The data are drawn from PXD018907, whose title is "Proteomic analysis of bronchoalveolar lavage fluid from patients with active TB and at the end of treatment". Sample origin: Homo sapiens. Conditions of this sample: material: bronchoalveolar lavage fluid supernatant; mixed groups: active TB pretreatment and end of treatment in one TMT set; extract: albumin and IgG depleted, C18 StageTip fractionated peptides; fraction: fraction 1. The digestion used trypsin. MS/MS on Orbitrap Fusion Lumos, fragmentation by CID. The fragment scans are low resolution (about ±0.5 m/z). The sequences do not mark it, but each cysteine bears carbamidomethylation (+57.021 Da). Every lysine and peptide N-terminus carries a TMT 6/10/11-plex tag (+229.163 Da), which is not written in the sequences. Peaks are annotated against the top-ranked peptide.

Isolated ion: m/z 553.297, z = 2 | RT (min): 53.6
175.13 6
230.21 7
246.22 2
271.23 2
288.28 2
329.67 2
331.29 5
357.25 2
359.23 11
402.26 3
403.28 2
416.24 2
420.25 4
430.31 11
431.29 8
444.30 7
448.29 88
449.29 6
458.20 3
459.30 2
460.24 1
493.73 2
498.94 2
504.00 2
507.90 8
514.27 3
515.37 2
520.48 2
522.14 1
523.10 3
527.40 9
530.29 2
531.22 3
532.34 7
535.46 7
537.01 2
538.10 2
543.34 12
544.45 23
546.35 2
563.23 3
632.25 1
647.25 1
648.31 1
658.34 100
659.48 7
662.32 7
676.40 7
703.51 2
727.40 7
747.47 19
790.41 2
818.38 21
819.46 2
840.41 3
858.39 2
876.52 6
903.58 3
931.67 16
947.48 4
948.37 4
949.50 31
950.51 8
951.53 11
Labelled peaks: 175.13 -> y1; 288.28 -> y2; 448.29 -> y3; 563.23 -> y4; 676.40 -> y5; 747.47 -> y6; 359.23 -> b1; 430.31 -> b2; 543.34 -> b3; 658.34 -> b4; 818.38 -> b5; 931.67 -> b6; 271.23 -> y2-NH3; 331.29 -> a1; 402.26 -> a2; 790.41 -> a5; 903.58 -> a6; 544.45 -> parent-H2O(2+); 449.29 -> y3 13C; 659.48 -> b4 13C; 819.46 -> b5 13C
Assignment: EALDCLR, probability 0.99
Formula: C43[13C]4H81N12[15N]O15S
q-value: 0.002
Taxon: Homo sapiens
Observed mass: 1104.579 Da
Specificity: one end was not made by the enzyme
Order not fixed by the main ion series: none